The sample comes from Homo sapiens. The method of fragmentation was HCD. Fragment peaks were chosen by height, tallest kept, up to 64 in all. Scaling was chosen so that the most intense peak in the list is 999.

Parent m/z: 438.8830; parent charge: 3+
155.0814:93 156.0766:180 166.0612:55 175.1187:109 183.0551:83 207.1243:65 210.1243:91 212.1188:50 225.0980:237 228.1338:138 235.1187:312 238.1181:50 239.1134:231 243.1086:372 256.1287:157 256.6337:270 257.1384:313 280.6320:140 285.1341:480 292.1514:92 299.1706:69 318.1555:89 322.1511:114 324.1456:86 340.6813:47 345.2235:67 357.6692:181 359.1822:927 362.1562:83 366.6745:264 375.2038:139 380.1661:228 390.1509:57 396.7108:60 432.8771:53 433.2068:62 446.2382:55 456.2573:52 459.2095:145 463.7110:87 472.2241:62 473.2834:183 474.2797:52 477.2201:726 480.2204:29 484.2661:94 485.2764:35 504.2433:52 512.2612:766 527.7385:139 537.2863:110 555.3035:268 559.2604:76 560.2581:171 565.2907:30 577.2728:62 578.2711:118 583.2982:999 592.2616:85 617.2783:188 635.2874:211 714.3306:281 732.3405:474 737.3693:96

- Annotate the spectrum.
  int(PG) = 155.0814 | y1 = 156.0766 | int(PH-CO) = 207.1243 | y2-H2O = 225.0980 | int(PH) = 235.1187 | int(PGT-H2O) = 238.1181 | y4(2+) = 239.1134 | y2 = 243.1086 | int(PGT) = 256.1287 | b4(2+) = 256.6337 | y5-H2O(2+) = 280.6320 | b5(2+) = 292.1514 | int(PHS) = 322.1511 | b6(2+) = 340.6813 | y7-H2O(2+) = 357.6692 | y3-H2O = 362.1562 | y7(2+) = 366.6745 | y3 = 380.1661 | precursor-H2O(3+) = 432.8771 | precursor-NH3(3+) = 433.2068 | y4-H2O = 459.2095 | y4 = 477.2201 | a4 = 484.2661 | b4 = 512.2612 | a5 = 555.3035 | y5-H2O = 560.2581 | b5-H2O = 565.2907 | int(PGTPHS) = 577.2728 | y5 = 578.2711 | b5 = 583.2982 | y6-H2O = 617.2783 | y6 = 635.2874 | y7-H2O = 714.3306 | y7 = 732.3405 | b7 = 737.3693

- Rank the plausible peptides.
  - [Acetyl]-HFGKAPGTPHSH (confidence 98%)

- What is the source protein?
  Large ribosomal subunit protein eL18 (RPL18, Q07020), residues 151 to 162.

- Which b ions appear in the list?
  b4, b5, b6 and b7.

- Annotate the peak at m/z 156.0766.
  The ion observed at m/z 156.0766 is y1. It represents the last residue (H), charge 1+.